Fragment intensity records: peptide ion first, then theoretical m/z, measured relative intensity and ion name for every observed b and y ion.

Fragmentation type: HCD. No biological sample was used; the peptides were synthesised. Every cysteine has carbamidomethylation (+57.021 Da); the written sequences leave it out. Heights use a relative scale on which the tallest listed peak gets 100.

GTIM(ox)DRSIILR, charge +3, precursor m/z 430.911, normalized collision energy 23
159.08(10) b(2)
175.12(1) y(1)
201.15(1) y(3)^2
272.16(1) b(3)
288.20(2) y(2)
345.67(1) b(6)^2
379.26(2) y(6)^2
389.18(1) b(7)^2
401.29(8) y(3)
436.77(11) y(7)^2
445.72(1) b(8)^2
510.29(53) y(8)^2
514.37(1) y(4)
566.83(100) y(9)^2
601.40(2) y(5)
617.35(1) y(10)^2
690.32(1) b(6)
777.36(1) b(7)
890.44(1) b(8)

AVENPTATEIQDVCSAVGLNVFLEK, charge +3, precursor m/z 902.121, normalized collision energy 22
147.11(14) y(1)
414.20(18) b(4)
668.85(20) y(12)^2
683.34(25) b(7)
749.42(25) y(6)
862.50(21) y(7)
919.52(100) y(8)
1018.59(37) y(9)
1146.08(19) y(21)^2
1176.66(25) y(11)
1269.60(16) b(12)
1336.69(39) y(12)
1368.66(18) b(13)

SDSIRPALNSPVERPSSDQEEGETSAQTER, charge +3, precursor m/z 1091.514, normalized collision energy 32
175.12(25) y(1)
203.07(2) b(2)
290.10(7) b(3)
304.16(3) y(2)
405.21(2) y(3)
559.28(21) b(5)
691.34(3) y(6)
761.90(24) b(14)^2
792.38(12) y(7)
853.94(14) b(16)^2
875.87(8) y(16)^2
897.46(3) b(17)^2
953.92(20) y(17)^2
954.97(100) b(18)^2
978.45(19) y(9)
1041.53(7) b(10)
1083.52(17) b(20)^2
1107.49(11) y(10)
1116.50(6) y(20)^2
1148.05(13) b(21)^2
1160.02(7) y(21)^2
1217.04(5) y(22)^2
1236.53(5) y(11)
1237.65(2) b(12)
1241.08(10) b(23)^2
1273.58(3) y(23)^2
1291.60(2) b(24)^2
1335.12(3) b(25)^2
1357.63(39) y(25)^2
1364.59(40) y(12)
1366.70(12) b(13)
1370.64(5) b(26)^2
1434.67(5) b(27)^2
1479.62(2) y(13)
1535.74(2) y(28)^2
1549.71(10) b(29)^2
1750.74(11) y(16)

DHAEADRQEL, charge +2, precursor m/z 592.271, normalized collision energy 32
132.10(2) y(1)
253.09(85) b(2)
324.13(21) b(3)
453.17(6) b(4)
462.20(3) b(8)^2
524.21(2) b(5)
526.72(9) b(9)^2
534.76(18) y(9)^2
545.30(10) y(4)
639.24(2) b(6)
660.33(8) y(5)
731.37(25) y(6)
860.41(48) y(7)
931.45(100) y(8)